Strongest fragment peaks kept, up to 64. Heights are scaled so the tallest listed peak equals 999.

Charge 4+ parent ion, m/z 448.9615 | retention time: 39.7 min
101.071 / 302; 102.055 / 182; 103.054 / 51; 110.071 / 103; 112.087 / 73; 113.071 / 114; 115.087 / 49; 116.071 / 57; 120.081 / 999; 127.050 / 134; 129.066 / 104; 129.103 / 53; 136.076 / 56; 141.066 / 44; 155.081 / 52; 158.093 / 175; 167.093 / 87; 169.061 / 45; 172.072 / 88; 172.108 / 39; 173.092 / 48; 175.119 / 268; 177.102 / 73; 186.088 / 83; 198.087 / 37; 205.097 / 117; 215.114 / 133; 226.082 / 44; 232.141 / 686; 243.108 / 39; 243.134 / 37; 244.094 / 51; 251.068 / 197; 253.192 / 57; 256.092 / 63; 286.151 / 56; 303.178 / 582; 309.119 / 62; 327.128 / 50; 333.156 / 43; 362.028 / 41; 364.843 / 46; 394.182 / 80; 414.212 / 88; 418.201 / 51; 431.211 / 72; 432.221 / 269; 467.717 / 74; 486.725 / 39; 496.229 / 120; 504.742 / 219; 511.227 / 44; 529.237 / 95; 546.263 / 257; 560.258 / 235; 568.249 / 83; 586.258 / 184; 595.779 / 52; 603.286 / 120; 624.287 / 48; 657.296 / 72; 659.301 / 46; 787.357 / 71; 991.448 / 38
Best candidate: [+57.0215]-FGQGAHHAAGQAGNEAGR
Certainty: 0.30
Other possibilities: FGQGAHH[+57.0215]AAGQAGNEAGR (0.20); FGQGAH[+57.0215]HAAGQAGNEAGR (0.20); other (0.30)
The fragments leave the site open.
Neutral mass: 1791.817 Da
Matched peaks for the first candidate:
| m/z | ion |
|---|---|
| 101.071 | immonium Q |
| 102.055 | immonium E |
| 110.071 | immonium H |
| 112.087 | immonium R-NH3 |
| 120.081 | immonium F |
| 129.066 | int. GA |
| 158.093 | y(1)-NH3 |
| 172.072 | int. GN |
| 175.119 | y(1) |
| 177.102 | a(1) |
| 186.088 | int. GQ |
| 205.097 | b(1) |
| 215.114 | y(2)-NH3 |
| 226.082 | int. NE-H2O |
| 232.141 | y(2) |
| 243.108 | int. GQG |
| 244.094 | int. NE |
| 286.151 | y(3)-NH3 |
| 303.178 | y(3) |
| 394.182 | int. QGAH |
| 414.212 | y(4)-H2O |
| 432.221 | y(4) |
| 467.717 | b(9)++ |
| 496.229 | b(10)++ |
| 529.237 | y(5)-NH3 |
| 546.263 | y(5) |
| 560.258 | b(11)++ |
| 586.258 | y(6)-NH3 |
| 595.779 | b(12)++ |
| 603.286 | y(6) |
| 624.287 | b(13)++ |
| 657.296 | y(7)-NH3 |
| 991.448 | b(10) |

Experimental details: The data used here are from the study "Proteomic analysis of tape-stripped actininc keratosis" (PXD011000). Source species: Homo sapiens. Recorded for this sample: material: skin stratum corneum (tape strip); clinical group: normal skin. The protease here was trypsin. Note that the data were acquired on Q Exactive with HCD fragmentation.